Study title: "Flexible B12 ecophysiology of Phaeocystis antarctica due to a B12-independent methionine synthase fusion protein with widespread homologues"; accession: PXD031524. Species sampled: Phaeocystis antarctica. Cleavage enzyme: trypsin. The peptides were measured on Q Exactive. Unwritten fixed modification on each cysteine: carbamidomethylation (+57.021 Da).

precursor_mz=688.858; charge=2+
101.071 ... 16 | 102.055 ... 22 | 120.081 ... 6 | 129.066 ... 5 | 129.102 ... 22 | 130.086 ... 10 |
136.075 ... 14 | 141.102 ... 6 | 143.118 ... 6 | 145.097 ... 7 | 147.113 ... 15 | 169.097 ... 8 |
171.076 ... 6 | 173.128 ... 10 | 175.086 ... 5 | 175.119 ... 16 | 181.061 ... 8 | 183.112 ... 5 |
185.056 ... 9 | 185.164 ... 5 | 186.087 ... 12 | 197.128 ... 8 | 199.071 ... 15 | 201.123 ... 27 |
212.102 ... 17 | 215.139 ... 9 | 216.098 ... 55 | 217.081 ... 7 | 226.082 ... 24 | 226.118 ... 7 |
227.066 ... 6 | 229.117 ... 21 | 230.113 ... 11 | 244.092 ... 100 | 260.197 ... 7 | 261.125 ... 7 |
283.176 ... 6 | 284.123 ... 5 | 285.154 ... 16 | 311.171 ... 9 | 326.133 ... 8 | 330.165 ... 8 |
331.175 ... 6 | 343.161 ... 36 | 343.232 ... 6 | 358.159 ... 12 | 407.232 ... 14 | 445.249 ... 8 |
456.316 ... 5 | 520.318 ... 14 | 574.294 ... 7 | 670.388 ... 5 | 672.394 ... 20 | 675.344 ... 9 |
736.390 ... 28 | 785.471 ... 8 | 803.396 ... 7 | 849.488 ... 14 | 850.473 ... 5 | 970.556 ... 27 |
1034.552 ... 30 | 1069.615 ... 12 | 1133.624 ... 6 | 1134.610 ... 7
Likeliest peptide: NEVGQISELM[Oxidation]LK [99%]
Calculated mass: 1375.7017 Da
Backbone bonds with an ion: 7 of 11
Observed mass: 1375.701 Da
Residues the ladder does not order: N1-E2, G4-I6, S7-E8
Ion assignments: 101.071 (imm(Q)), 102.055 (imm(E)), 129.102 (y1-H2O), 130.086 (y1-NH3), 147.113 (y1), 173.128 (internal IS-CO), 183.112 (internal IS-H2O), 186.087 (internal GQ), 199.071 (internal SE-H2O), 201.123 (internal IS), 216.098 (a2), 217.081 (internal SE), 226.082 (b2-H2O), 227.066 (b2-NH3), 229.117 (internal EV), 244.092 (b2), 260.197 (y2), 261.125 (internal LM[Oxidation]), 285.154 (internal VGQ), 326.133 (b3-NH3), 330.165 (internal ISE), 343.161 (b3), 343.232 (y3-CH4SO), 407.232 (y3), 456.316 (y4-CH4SO), 520.318 (y4), 672.394 (y6-CH4SO), 736.390 (y6), 785.471 (y7-CH4SO), 970.556 (y9-CH4SO), 1034.552 (y9), 1133.624 (y10)